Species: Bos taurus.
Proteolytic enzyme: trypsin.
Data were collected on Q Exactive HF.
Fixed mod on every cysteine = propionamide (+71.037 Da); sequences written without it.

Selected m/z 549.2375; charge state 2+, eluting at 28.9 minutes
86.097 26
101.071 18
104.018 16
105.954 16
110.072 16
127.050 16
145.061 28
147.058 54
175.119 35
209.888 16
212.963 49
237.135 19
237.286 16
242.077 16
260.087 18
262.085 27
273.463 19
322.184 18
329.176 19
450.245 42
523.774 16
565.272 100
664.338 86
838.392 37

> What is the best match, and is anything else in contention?
GSDCVDQFR
P(correct): 99%

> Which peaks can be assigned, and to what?
175.12,y1
322.18,y2
450.25,y3
565.27,y4
664.34,y5
838.39,y6
145.06,b2
260.09,b3
127.05,b2-H2O
242.08,b3-H2O
101.07,Imm-Q